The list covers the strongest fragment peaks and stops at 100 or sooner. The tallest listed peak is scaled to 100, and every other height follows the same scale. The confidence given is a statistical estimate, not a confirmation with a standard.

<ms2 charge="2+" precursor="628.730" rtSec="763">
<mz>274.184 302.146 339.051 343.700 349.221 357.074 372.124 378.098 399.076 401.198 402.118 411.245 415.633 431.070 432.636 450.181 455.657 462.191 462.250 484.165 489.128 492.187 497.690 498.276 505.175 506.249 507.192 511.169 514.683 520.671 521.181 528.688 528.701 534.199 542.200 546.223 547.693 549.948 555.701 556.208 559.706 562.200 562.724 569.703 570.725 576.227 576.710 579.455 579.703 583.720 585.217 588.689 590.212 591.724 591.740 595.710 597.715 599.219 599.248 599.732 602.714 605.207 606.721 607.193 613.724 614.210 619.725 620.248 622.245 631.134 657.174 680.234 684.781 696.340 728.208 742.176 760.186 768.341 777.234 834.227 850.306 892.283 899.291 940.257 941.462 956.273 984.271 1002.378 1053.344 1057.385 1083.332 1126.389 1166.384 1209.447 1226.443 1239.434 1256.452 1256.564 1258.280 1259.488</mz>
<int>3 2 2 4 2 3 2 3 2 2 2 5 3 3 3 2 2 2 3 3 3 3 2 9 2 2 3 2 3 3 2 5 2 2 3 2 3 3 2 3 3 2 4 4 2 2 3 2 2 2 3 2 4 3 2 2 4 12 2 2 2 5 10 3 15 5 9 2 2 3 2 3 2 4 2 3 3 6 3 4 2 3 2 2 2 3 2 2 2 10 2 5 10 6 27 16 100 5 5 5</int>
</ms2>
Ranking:
1) AEFNDESHVR and an iron(III) ion in place of three protons (+52.911 Da), position not fixed by the fragments [0.40]
Peak identities:
mz,ion
274.184,y_2
411.245,y_3
462.191,b_4
498.276,y_4
528.688,y_8++
619.725,parent-H2O++
680.234,y_5
777.234,y_6-H2O
892.283,y_7-NH3
1256.452,parent

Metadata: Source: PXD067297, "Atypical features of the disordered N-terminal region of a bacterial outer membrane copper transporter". The sample was obtained from Caulobacter vibrioides NA1000. Recorded for this sample: strain: NA1000; medium: PYE. The peptides come from proteins digested with trypsin. Spectra were acquired on timsTOF Pro.